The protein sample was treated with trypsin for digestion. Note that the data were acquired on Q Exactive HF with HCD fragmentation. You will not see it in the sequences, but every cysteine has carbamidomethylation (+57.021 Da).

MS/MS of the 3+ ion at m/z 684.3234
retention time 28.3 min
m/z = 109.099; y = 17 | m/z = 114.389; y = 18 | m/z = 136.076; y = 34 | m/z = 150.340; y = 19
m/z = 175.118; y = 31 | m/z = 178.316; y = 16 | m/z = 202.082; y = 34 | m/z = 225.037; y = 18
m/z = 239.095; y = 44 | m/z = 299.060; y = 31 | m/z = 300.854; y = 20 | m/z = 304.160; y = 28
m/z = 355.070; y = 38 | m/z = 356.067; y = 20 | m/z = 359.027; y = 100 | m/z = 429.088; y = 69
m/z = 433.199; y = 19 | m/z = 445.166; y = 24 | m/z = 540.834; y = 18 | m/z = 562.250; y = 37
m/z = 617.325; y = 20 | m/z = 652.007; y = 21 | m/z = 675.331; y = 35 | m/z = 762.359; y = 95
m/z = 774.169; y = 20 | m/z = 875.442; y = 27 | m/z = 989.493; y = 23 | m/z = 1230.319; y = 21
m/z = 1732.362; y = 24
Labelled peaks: 175.118 y1; 304.160 y2; 433.199 y3; 562.250 y4; 675.331 y5; 762.359 y6; 875.442 y7; 989.493 y8; 202.082 b2; 445.166 b4
Leading candidate: SNENVAGTTSTNLSLEEER
Match probability: 0.99
Mods: none; Elemental formula: C81H135N25O37; Calculated monoisotopic mass: 2049.9451 Da; Precursor error: +1.6 ppm; Matched intensity: 38%; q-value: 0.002; Order not fixed by the main ion series: S1-N2, E3-N4, V5-T11